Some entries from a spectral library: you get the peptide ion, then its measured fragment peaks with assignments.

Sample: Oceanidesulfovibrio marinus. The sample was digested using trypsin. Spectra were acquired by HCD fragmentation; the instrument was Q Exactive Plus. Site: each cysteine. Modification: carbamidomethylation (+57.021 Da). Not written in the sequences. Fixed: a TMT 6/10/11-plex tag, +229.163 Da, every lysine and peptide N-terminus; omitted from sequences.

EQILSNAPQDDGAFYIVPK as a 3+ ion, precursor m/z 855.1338
473.328  100 "y2"
985.551  38 "b7"
572.397  28 "y3"
713.439  17 "b4"
685.481  16 "y4"
376.275  15 "y1"
513.193  11 "int. PQDDG"
456.172  11 "int. PQDD"
600.354  10 "b3"
341.145  9 "int. PQD"
848.543  9 "y5"
914.514  9 "b6"
789.912  9
749.373  8
226.118  8 "int. PQ"
584.230  8 "int. PQDDGA"
120.081  7 "imm F"
230.170  6 "cleaved tag"
110.071  6
136.075  5 "imm Y"
311.138  5 "int. FY"
995.611  5 "y6"
472.325  4
740.860  4
493.278  4
800.471  4 "b5"
283.144  4 "int. FY-CO"
277.154  3 "int. YI"
1259.651  3
1372.735  3
487.270  3 "b2"
1160.581  3
784.890  3
424.222  3 "int. FYI"
798.914  3
755.400  3
776.385  3
556.236  3
846.430  2
740.368  2
Confidence: very high, 99%

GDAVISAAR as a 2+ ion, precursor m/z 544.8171
175.119  100 "y1"
230.170  96 "cleaved tag"
443.325  61
572.324  47 "b4"
931.499  46
136.076  44
458.280  41
631.352  38
402.218  31 "b2"
220.561  28
376.275  27
687.413  26 "y7"
930.502  25
685.408  25 "b5"
158.092  21 "y1-NH3"
229.129  21 "y2-NH3"
517.309  20 "y5"
905.423  19
311.691  19
329.238  19
459.312  16
503.285  16
934.503  16
377.718  16
843.474  16 "b7"
535.812  15 "p-H2O++"
719.357  15
914.518  15 "b8"
523.287  15
238.148  14
536.307  14 "p-NH3++"
442.322  13
112.087  12 "imm R-NH3"
859.461  12
772.441  11 "b6"
343.253  11
632.330  11
102.055  11
622.375  10
248.180  10
Confidence: very high, 99%

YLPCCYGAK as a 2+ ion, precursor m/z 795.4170
1084.511  100 "y7"
506.317  98 "b2"
393.233  96 "b1"
230.170  60 "cleaved tag"
870.394  36
774.051  30
136.076  29 "imm Y"
376.275  27 "y1"
773.717  24
1432.697  23
504.334  21 "y3"
478.322  20 "a2"
1197.594  19 "y8"
1435.696  18
365.238  17 "a1"
774.386  14
542.759  14 "y7++"
451.217  12
1431.691  11
667.397  11 "y4"
176.159  10
175.119  9
827.428  9 "y5"
644.300  8
919.439  8
599.301  8 "y8++"
1360.659  8
460.223  7
375.194  7
447.312  6 "y2"
1100.514  6
298.139  6
763.400  6 "b4"
435.699  6
248.180  6
987.458  5 "y6"
175.156  5
937.446  5
648.322  5
541.754  5
Confidence: very high, 99%